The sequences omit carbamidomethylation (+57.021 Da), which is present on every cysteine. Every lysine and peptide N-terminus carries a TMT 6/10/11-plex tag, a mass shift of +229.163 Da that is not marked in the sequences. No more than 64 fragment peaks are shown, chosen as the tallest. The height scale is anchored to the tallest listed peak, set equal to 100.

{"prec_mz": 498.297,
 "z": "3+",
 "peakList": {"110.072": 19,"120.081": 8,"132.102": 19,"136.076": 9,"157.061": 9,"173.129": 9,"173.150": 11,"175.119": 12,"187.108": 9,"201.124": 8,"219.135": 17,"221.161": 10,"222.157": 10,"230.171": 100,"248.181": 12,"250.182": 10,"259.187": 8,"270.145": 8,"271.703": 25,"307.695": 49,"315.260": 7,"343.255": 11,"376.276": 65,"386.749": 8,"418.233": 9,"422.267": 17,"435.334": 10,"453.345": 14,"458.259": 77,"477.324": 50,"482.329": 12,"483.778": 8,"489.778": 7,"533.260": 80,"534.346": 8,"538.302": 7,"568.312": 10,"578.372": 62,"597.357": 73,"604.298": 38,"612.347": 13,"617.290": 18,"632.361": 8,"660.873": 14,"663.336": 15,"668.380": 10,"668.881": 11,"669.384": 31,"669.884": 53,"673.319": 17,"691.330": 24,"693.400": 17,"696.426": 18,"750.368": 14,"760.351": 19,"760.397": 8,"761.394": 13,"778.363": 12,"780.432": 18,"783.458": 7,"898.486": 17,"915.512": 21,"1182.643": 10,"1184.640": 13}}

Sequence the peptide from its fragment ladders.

Since the precursor at m/z 498.297 has charge 3+, its neutral mass is 1491.869 Da.

Start at 19.018 (water plus a proton) and follow the y series from the C-terminus:
y1 376.276: +357.258 = K(+229.16)
y2 477.324: +101.048 = T
y3 578.372: +101.048 = T
y4 693.400: +115.028 = D
y5 780.432: +87.032 = S
Step from the last y ion to MH+: 712.44 = a gap, not read here

b ladder from the N-terminus, baseline proton = 1.007:
b1 343.255: +342.248 = L/I with the terminal +229.16
b ion 915.512: +572.257 = a gap, not read here
The last b ion falls 559.35 short of MH+ minus water, which corresponds to a gap, not read here

Joining the ladders at b 343.255 and y 780.432: 370.20 = a gap, not read here

Reading, N- to C-terminus: L{370.20}SDTTK (unresolved stretches are given as masses). L = Leu or Ile.

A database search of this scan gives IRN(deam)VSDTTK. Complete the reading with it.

370.20 = RN(deam)V (calculated 370.196)
Peptide mass: 1491.866 Da (calculated).

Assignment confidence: confident, 99%
Peak identities: 376.276 is y1+, 477.324 is y2+, 578.372 is y3+, 693.400 is y4+, 780.432 is y5+, 343.255 is b1+, 250.182 is b2++, 307.695 is b3++, 915.512 is b6+, 458.259 is b6++, 482.329 is b2-NH3+, 597.357 is b3-NH3+, 696.426 is b4-NH3+, 783.458 is b5-NH3+, 898.486 is b6-NH3+, 315.260 is a1+, 230.171 is tag ion